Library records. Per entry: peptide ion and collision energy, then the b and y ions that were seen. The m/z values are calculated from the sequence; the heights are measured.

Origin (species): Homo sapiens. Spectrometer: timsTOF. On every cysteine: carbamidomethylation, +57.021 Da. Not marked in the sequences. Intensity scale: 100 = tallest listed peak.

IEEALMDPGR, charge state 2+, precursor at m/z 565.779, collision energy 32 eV
243.1339/74 = b2
329.1932/58 = y3
372.1765/28 = b3
443.2137/77 = b4
444.2201/37 = y4
556.2977/100 = b5
575.2606/54 = y5
688.3447/30 = y6
759.3818/60 = y7
888.4244/57 = y8
956.4393/9 = b9
1017.4670/12 = y9

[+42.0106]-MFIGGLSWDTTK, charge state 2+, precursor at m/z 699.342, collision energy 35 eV
321.1267/100 = b2
349.2082/72 = y3
434.2108/72 = b3
464.2351/40 = y4
650.3144/37 = y5
737.3464/89 = y6
850.4305/39 = y7
907.4520/36 = y8
934.4492/22 = b8
964.4734/37 = y9
1077.5575/24 = y10
1224.6260/39 = y11

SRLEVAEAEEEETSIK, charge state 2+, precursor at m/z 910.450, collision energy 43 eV
347.2289/60 = y3
577.3192/46 = y5
585.3355/90 = b5
656.3726/45 = b6
706.3618/38 = y6
785.4152/57 = b7
856.4523/41 = b8
985.4949/68 = b9
1372.6227/100 = b12

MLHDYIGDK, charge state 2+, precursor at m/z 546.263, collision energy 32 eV
319.1612/100 = y3
382.1907/38 = b3
497.2177/83 = b4
595.3086/61 = y5
660.2810/96 = b5
710.3356/85 = y6
773.3651/60 = b6
847.3945/98 = y7
960.4785/37 = y8

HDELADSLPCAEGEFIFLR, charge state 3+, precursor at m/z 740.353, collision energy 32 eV
253.0931/6 = b2
288.2030/10 = y2
382.1357/22 = b3
384.6616/22 = b7^2
435.2714/14 = y3
441.2036/21 = b8^2
489.7300/29 = b9^2
495.2198/13 = b4
548.3555/15 = y4
566.2569/16 = b5
569.7453/17 = b10^2
605.2639/44 = b11^2
669.7852/16 = b12^2
669.8292/100 = y11^2
681.2839/31 = b6
695.4239/18 = y5
698.2959/20 = b13^2
768.3159/17 = b7
824.4665/11 = y6
881.4000/37 = b8
881.4880/35 = y7
892.8934/11 = b16^2
1010.5306/17 = y8
1081.5676/17 = y9
1209.5205/10 = b11
1241.5983/18 = y10
1338.6511/14 = y11

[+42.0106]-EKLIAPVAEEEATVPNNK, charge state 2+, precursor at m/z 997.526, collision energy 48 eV
472.2514/92 = y4
571.3198/49 = y5
672.3675/57 = y6
1201.5696/100 = y11
1397.6907/45 = y13
1468.7278/22 = y14

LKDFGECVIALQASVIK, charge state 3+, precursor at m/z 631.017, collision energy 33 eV
260.1969/44 = y2
357.2133/43 = b3
359.2653/81 = y3
425.6918/79 = b7^2
446.2973/100 = y4
471.8028/64 = y9^2
504.2816/46 = b4
517.3344/42 = y5
531.7681/46 = b9^2
561.3031/33 = b5
601.3523/78 = y11^2
645.3930/47 = y6
690.3457/31 = b6
758.4771/34 = y7
829.5142/58 = y8
850.3763/62 = b7
889.4795/34 = y16^2
942.5983/38 = y9
949.4448/40 = b8
1041.6666/16 = y10
1062.5288/15 = b9
1133.5659/28 = b10

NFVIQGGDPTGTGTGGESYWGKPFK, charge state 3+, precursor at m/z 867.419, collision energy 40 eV
262.1186/33 = b2
361.1870/40 = b3
391.2340/41 = y3
474.2711/34 = b4
576.3504/57 = y5
628.3090/28 = y11^2
659.3511/27 = b6
762.4297/25 = y6
786.3781/44 = y15^2
831.3995/31 = b8
885.4283/28 = y17^2
928.4523/27 = b9
999.9633/69 = y20^2
1063.9926/48 = y21^2
1120.5345/100 = y22^2
1170.0687/37 = y23^2
1243.6030/32 = y24^2
1255.6106/10 = y11